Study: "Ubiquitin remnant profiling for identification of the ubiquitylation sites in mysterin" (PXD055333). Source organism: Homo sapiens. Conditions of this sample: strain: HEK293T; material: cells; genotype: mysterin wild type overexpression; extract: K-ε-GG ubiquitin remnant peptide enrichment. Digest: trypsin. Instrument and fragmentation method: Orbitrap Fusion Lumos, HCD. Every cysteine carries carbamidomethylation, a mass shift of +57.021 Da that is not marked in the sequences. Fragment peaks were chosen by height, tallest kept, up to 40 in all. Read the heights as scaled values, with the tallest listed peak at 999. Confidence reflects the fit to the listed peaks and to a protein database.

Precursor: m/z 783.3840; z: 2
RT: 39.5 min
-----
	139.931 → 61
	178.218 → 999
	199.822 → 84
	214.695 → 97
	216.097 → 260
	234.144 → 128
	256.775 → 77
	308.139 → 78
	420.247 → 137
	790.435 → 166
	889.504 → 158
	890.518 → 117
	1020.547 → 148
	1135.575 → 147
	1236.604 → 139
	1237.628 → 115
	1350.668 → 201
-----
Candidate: SQNTDMVQK[GG]SVSK, 99%
PTMs: a diglycine remnant of ubiquitin on K9
Monoisotopic mass: 1564.7515 Da
Error: +1.2 ppm
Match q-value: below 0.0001
Source protein: Clathrin interactor 1 (CLINT1, Q14677)
Protein's organism: Homo sapiens
Precursor neutral mass: 1564.753 Da
Stretches of unproven order: S1-Q2, Q8-K9, S10-V11, S12-K13
Peak labels:
216.10	b2
234.14	y2
420.25	y4
790.44	y6
889.50	y7
1020.55	y8
1135.58	y9
1236.60	y10
1350.67	y11